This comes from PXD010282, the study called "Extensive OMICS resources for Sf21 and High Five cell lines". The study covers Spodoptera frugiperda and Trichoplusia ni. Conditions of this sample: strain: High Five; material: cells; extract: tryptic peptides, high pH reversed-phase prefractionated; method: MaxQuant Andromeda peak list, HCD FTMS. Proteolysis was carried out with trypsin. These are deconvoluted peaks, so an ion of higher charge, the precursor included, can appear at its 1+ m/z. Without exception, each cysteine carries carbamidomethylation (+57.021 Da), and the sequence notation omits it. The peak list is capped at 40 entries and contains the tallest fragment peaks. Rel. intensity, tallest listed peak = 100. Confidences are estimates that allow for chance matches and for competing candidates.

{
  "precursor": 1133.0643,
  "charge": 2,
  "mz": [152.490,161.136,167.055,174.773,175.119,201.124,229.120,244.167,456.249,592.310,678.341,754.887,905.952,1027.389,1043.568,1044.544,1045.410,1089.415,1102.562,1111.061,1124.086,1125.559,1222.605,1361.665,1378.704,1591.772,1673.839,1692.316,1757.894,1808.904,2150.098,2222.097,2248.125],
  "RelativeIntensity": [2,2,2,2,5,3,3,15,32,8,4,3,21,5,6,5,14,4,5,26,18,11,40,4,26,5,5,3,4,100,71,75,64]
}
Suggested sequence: DLIDTVTERPTTTTETQTSR, high, 90%
PTMs: none
Monoisotopic mass: 2264.1132 Da
Intensity explained: 50%
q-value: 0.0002
Protein match: Proteasome inhibitor PI31 subunit (LOC113501817, A0A7E5WDX2)
Taxon: Trichoplusia ni
Neutral mass: 2264.114 Da
Residues the ladder does not order: I3-D4, T5-E8, T11-E15, T16-S19
Interpreted peaks:
| m/z | ion |
|---|---|
| 1808.904 | y16 |
| 2150.098 | y19 |
| 1222.605 | y11 |
| 1378.704 | y12 |
| 1124.086 | parent-18^2 |
| 1125.559 | y10 |
| 592.310 | y5 |
| 175.119 | y1 |
| 1591.772 | y14-17 |
| 1673.839 | b15 |
| 1361.665 | y12-17 |
| 229.120 | b2 |
| 201.124 | a2 |